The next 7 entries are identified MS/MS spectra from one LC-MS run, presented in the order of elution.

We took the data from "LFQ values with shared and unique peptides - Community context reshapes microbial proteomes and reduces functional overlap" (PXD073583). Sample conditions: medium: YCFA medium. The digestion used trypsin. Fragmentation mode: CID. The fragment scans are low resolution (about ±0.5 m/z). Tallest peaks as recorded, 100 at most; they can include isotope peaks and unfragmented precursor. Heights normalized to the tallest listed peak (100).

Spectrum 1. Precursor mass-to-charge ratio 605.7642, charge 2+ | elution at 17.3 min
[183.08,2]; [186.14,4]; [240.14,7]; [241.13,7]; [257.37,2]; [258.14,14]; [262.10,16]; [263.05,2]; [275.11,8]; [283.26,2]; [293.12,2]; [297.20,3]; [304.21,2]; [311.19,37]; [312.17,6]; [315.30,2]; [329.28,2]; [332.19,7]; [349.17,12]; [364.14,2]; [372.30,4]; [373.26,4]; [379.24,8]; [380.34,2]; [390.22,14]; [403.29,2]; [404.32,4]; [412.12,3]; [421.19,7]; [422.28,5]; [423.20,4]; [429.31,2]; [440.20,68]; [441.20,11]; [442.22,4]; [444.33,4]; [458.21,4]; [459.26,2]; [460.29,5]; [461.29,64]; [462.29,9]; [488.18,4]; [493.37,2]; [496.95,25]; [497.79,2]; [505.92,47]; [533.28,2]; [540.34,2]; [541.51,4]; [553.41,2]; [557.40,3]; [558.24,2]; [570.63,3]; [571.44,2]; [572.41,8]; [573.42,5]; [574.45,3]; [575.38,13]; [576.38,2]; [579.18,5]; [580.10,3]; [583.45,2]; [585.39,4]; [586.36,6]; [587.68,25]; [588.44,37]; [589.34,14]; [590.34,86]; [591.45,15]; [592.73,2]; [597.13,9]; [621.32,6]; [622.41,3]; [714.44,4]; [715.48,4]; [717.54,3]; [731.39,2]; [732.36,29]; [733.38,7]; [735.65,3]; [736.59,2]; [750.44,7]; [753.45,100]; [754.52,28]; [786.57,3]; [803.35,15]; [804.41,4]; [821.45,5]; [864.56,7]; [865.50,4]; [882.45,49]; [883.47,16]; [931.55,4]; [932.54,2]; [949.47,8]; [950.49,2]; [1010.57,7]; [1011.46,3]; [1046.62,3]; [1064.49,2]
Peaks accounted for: 262.10: y2 +DK; 390.22: y3 +Q; 461.29: y4 +A; 590.34: y5 +E; 753.45: y6 +Y; 882.45: y7 +E; 1010.57: y8 +Q; 505.92: y8^2+; 329.28: b3 +EAQ; 458.21: b4 +E; 621.32: b5 +Y; 750.44: b6 +E; 821.45: b7 +A; 949.47: b8 +Q; 372.30: y3-H2O; 444.33: y4-NH3; 572.41: y5-H2O; 496.95: y8-H2O^2+; 183.08: b2-H2O; 311.19: b3-H2O; 440.20: b4-H2O; 732.36: b6-H2O; 803.35: b7-H2O; 597.13: p-H2O^2+; 462.29: y4 isotope; 591.45: y5 isotope; 622.41: b5 isotope; 754.52: y6 isotope; 883.47: y7 isotope; 950.49: b8 isotope; 1011.46: y8 isotope
Assignment: EAQEYEAQDK
Match confidence: high
Chemical formula: C50H75N13O22 | Monoisotopic mass: 1209.5150 Da | Error: -0.9 ppm

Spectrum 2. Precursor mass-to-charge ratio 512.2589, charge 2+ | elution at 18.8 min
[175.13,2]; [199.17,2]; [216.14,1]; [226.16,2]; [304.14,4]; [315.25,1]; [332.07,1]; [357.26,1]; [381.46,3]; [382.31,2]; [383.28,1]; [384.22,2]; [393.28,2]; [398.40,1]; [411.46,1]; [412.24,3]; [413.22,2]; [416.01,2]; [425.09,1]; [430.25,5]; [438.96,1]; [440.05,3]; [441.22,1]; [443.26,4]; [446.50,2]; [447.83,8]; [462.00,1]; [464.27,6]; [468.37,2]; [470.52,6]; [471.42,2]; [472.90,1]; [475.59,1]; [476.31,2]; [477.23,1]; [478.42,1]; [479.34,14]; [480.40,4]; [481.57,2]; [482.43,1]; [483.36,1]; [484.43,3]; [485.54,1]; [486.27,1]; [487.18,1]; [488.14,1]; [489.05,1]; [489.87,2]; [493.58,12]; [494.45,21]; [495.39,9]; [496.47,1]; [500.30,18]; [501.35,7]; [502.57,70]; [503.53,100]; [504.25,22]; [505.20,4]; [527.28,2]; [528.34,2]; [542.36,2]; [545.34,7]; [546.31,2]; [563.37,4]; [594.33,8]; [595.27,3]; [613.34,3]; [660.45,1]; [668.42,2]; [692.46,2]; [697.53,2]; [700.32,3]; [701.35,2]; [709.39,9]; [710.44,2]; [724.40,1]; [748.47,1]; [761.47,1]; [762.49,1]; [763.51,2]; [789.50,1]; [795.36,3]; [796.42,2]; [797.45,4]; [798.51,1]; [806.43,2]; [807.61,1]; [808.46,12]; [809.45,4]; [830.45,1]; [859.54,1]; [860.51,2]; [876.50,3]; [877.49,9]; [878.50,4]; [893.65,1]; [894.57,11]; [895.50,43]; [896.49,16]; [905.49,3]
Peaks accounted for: 479.34: y4; 594.33: y5 +D; 709.39: y6 +D; 808.46: y7 +V; 895.50: y8 +S; 430.25: b4; 545.34: b5 +D; 806.43: b7 +FN; 877.49: b8 +A; 412.24: b4-H2O; 860.51: b8-NH3; 503.53: p-H2O^2+; 480.40: y4 isotope; 546.31: b5 isotope; 595.27: y5 isotope; 710.44: y6 isotope; 807.61: b7 isotope; 809.45: y7 isotope; 896.49: y8 isotope
Assignment: KSVDDFNAK
Match confidence: high
Chemical formula: C44H70N12O16 | Monoisotopic mass: 1022.5033 Da | Error: -0.0 ppm

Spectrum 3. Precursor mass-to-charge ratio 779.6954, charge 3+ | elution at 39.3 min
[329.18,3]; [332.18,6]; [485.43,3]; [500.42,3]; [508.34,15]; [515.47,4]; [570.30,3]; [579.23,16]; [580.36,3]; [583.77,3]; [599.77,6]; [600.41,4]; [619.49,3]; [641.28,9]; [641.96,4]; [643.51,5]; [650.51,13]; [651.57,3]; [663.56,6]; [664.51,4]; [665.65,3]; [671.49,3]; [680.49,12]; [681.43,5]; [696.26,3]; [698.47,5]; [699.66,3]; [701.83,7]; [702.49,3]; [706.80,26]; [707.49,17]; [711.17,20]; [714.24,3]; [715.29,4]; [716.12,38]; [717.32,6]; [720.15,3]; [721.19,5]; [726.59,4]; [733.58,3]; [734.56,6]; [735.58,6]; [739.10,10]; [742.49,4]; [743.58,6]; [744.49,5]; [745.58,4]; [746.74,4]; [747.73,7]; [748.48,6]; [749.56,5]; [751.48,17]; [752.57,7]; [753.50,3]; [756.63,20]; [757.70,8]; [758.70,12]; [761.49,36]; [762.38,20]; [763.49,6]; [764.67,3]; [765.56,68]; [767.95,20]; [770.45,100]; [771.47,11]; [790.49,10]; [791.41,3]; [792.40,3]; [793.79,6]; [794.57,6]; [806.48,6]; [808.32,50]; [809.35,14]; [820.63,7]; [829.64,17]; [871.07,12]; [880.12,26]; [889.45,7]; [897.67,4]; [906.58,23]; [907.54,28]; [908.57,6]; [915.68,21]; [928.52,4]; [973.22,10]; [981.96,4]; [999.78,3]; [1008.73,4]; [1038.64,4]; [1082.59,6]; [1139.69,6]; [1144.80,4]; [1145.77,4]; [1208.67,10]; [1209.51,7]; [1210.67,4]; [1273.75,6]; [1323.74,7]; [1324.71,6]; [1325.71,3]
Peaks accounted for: 508.34: y4; 579.23: y5 +A; 680.49: y6 +T; 751.48: y7 +A; 808.32: y8 +G; 907.54: y9 +V; 1038.64: y10 +M; 1139.69: y11 +T; 770.45: y15^2+; 643.51: b6; 928.52: b9 +PGM; 650.51: b13^2+; 716.12: b14^2+ +M; 765.56: b15^2+ +V; 829.64: b17^2+ +GA; 880.12: b18^2+ +T; 915.68: b19^2+ +A; 973.22: b20^2+ +D; 756.63: b15-H2O^2+; 871.07: b18-H2O^2+; 906.58: b19-H2O^2+; 790.49: y8-H2O or y16-H2O^2+; 580.36: y5 isotope; 681.43: y6 isotope; 752.57: y7 isotope; 809.35: y8 isotope; 908.57: y9 isotope
Assignment: SAVNRDPGMAQATMVGATADAM(ox)R
Match confidence: high
Chemical formula: C92H157N31O34S3 | Monoisotopic mass: 2336.0671 Da | Error: -1.2 ppm

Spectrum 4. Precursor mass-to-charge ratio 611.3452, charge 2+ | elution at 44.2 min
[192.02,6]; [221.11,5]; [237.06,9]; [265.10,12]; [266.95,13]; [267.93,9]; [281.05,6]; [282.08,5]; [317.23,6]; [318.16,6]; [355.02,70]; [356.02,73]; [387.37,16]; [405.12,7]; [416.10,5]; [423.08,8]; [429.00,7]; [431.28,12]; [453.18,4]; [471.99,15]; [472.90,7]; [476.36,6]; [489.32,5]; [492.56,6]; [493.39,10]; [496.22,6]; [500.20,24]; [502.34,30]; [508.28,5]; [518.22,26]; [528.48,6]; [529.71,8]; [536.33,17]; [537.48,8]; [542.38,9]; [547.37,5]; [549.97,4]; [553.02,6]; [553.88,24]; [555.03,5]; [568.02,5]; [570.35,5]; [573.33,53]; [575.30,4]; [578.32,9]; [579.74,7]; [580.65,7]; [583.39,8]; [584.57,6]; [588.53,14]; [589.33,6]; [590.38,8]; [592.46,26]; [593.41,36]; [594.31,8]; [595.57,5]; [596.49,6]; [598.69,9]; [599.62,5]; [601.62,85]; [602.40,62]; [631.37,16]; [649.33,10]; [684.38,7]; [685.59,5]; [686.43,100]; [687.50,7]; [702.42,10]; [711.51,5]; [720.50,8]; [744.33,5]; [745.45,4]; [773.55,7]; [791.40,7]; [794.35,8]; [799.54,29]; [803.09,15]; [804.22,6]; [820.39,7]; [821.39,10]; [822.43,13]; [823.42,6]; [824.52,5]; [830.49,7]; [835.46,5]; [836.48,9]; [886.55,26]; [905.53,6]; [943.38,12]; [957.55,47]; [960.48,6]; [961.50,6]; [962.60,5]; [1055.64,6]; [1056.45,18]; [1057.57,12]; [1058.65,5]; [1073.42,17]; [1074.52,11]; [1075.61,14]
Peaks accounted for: 317.23: y3 +GIK; 431.28: y4 +N; 502.34: y5 +A; 573.33: y6 +A; 686.43: y7 +L; 799.54: y8 +I; 886.55: y9 +S; 957.55: y10 +A; 265.10: b2 +YT; 423.08: b4 +AS; 536.33: b5 +I; 649.33: b6 +L; 720.50: b7 +A; 791.40: b8 +A; 905.53: b9 +N; 1075.61: b11 +GI; 318.16: b3-H2O; 405.12: b4-H2O; 518.22: b5-H2O; 631.37: b6-H2O; 702.42: b7-H2O; 237.06: a2; 508.28: a5; 537.48: b5 isotope; 687.50: y7 isotope
Assignment: YTASILAANGIK
Match confidence: high
Chemical formula: C55H92N14O17 | Monoisotopic mass: 1220.6765 Da | Error: -0.5 ppm

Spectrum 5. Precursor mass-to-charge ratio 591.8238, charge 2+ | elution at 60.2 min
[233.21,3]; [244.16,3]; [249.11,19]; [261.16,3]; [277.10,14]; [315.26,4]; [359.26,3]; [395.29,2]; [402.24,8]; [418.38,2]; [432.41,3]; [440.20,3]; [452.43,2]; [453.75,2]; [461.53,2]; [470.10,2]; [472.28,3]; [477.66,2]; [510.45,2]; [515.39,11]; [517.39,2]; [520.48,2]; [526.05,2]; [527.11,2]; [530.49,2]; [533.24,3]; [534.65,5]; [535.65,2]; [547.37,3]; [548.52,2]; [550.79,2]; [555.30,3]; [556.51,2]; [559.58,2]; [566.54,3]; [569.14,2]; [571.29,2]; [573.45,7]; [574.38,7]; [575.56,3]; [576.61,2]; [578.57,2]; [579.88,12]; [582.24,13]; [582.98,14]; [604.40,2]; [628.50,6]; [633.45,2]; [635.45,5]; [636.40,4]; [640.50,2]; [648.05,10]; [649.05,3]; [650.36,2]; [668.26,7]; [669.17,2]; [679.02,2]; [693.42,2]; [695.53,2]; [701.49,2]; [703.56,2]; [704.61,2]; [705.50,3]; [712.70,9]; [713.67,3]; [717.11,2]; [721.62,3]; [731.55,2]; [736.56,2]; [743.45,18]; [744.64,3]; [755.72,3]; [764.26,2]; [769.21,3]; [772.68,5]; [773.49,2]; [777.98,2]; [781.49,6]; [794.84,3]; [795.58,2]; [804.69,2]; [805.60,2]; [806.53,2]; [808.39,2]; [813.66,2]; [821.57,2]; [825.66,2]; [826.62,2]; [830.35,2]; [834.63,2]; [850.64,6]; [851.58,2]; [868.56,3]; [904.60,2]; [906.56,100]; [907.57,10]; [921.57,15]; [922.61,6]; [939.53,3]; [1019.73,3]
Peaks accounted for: 244.16: y2 +PK; 315.26: y3 +A; 402.24: y4 +S; 515.39: y5 +I; 628.50: y6 +I; 743.45: y7 +D; 906.56: y8 +Y; 277.10: b2 +YL; 440.20: b3 +Y; 555.30: b4 +D; 781.49: b6 +II; 868.56: b7 +S; 939.53: b8 +A; 921.57: b8-H2O; 249.11: a2 or y5-H2O^2+; 582.98: p-H2O^2+; 744.64: y7 isotope; 907.57: y8 isotope; 922.61: b8-H2O isotope
Assignment: YLYDIISAPK
Match confidence: high
Chemical formula: C57H87N11O16 | Monoisotopic mass: 1181.6332 Da | Error: -0.2 ppm

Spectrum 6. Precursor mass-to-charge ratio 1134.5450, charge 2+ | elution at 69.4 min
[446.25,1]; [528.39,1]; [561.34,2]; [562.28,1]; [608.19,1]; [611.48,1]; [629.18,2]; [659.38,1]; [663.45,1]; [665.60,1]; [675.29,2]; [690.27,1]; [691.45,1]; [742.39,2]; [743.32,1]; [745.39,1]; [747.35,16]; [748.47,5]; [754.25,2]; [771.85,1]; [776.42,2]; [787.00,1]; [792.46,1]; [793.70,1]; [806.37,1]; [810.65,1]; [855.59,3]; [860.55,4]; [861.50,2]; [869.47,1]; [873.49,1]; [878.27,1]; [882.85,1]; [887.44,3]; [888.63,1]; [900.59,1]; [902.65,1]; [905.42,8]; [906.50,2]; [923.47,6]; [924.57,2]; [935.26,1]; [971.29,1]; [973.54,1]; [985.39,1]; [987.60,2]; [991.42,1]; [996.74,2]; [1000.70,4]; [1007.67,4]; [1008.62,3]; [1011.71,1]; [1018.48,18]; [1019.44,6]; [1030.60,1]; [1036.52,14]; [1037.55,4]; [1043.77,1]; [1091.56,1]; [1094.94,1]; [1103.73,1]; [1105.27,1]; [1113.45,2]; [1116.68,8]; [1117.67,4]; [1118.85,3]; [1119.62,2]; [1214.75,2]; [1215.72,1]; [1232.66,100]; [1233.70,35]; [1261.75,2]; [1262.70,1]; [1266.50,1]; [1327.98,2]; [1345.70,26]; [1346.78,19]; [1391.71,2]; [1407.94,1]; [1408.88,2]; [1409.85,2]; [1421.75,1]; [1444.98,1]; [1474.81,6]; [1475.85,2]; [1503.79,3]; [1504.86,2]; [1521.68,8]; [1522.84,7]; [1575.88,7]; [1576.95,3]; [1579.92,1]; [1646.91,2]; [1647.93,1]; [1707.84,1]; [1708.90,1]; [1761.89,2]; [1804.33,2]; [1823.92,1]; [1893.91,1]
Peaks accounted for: 747.35: y7; 860.55: y8 +I; 1007.67: y9 +F; 1232.66: y11 +PQ; 1345.70: y12 +L; 1474.81: y13 +E; 1575.88: y14 +T; 923.47: b8; 1036.52: b9 +L; 1261.75: b11 +PQ; 1408.88: b12 +F; 1521.68: b13 +I; 905.42: b8-H2O; 1018.48: b9-H2O; 1503.79: b13-H2O; 748.47: y7 isotope; 861.50: y8 isotope; 906.50: b8-H2O isotope; 924.57: b8 isotope; 1019.44: b9-H2O isotope; 1037.55: b9 isotope; 1233.70: y11 isotope; 1262.70: b11 isotope; 1346.78: y12 isotope; 1409.85: b12 isotope; 1475.85: y13 isotope; 1522.84: b13 isotope; 1576.95: y14 isotope
Assignment: IYTEDATELPQFIGEDAEVK
Match confidence: high
Chemical formula: C101H154N22O37 | Monoisotopic mass: 2267.0845 Da | Error: -4.0 ppm

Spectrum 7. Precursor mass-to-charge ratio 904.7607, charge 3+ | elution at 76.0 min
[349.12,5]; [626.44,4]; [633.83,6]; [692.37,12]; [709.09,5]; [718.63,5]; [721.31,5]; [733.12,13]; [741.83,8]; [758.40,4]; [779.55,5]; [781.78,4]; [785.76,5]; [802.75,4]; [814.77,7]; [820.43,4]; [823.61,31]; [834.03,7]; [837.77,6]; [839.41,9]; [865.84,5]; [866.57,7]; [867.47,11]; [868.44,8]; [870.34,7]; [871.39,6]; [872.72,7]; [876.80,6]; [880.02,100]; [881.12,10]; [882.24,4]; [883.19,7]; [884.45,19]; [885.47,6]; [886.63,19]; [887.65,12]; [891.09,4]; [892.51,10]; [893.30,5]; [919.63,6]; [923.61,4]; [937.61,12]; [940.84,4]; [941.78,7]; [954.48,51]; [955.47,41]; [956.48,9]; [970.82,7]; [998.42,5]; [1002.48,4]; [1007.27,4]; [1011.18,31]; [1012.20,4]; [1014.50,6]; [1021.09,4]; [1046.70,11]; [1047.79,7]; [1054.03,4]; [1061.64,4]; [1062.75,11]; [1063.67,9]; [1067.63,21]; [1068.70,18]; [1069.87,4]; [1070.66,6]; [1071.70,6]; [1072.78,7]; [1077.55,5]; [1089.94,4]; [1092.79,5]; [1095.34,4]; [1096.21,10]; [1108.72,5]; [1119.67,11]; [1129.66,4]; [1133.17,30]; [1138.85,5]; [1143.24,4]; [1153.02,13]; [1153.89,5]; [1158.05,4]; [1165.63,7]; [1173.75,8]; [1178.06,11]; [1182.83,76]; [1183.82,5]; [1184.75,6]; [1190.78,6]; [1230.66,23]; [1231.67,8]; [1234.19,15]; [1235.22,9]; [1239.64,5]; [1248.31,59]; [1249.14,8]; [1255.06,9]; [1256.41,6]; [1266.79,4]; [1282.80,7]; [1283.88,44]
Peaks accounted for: 692.37: y6; 839.41: y7 +F; 954.48: y8 +D; 1067.63: y9 +L; 1230.66: y10 +Y; 721.31: b7; 884.45: b8 +Y; 1165.63: b11 +API; 1266.79: b12 +T; 633.83: b12^2+; 741.83: b14^2+ +SE; 823.61: b15^2+ +Y; 937.61: b17^2+ +LD; 1011.18: b18^2+ +F; 1133.17: b20^2+ +DE; 1182.83: b21^2+ +V; 1248.31: b22^2+ +M; 1283.88: b23^2+ +A; 867.47: b8-NH3; 733.12: b14-H2O^2+; 1173.75: b21-H2O^2+; 885.47: b8 isotope; 1231.67: y10 isotope
Assignment: HMQVGPAYAPITSEYLDFDEVMAK
Match confidence: high
Chemical formula: C122H182N28O38S2 | Monoisotopic mass: 2711.2611 Da | Error: -0.3 ppm